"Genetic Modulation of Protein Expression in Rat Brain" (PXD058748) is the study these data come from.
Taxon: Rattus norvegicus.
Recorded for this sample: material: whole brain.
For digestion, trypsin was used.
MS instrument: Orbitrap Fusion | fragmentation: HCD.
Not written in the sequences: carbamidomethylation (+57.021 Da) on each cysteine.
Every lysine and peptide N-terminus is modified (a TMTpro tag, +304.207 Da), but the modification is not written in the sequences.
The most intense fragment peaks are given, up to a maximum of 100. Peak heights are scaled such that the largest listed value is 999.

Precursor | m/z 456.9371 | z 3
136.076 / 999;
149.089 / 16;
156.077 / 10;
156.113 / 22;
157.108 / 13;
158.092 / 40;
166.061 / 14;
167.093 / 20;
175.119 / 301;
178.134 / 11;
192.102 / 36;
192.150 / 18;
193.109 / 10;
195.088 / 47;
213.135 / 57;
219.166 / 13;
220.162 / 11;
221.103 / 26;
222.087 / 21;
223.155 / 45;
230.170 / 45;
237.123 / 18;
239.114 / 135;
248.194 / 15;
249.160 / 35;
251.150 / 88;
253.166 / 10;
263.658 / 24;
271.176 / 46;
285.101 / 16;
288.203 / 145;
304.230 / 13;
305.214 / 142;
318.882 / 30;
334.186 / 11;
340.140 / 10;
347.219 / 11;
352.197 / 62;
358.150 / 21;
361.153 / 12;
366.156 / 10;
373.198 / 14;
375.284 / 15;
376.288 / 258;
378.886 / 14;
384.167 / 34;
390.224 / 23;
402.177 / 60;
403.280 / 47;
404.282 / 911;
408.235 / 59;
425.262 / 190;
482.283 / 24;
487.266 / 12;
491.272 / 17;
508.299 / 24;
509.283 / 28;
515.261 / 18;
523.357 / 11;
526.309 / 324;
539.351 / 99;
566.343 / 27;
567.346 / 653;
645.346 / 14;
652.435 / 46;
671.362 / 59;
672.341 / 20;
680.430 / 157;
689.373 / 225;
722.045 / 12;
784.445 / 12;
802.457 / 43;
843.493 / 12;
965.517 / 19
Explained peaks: immonium Y 136.076; y1-H2O 157.108; y1-NH3 158.092; y1 175.119; y3++ 213.135; internal TH-H2O 221.103; internal HL-CO 223.155; internal TH 239.114; internal HL 251.150; y4++ 263.658; y2-NH3 271.176; y2 288.203; intact tag 305.214; internal THL-H2O 334.186; internal THL 352.197; a1 376.288; internal YTH-H2O 384.167; internal YTH 402.177; b1 404.282; y3-NH3 408.235; y3 425.262; y4-H2O 508.299; y4-NH3 509.283; internal LYTH 515.261; y4 526.309; a2 539.351; b2 567.346; a3 652.435; y5-H2O 671.362; y5-NH3 672.341; b3 680.430; y5 689.373; y6-H2O 784.445; y6 802.457; b4 843.493; y7 965.517
ID: VYLYTHLR
Confidence: very strong, 99%
PTMs: only the fixed ones
Mass error: +0.6 ppm
From protein: SBF1/SBF2 domain-containing protein (6430548M08Rikl, A6IZL7)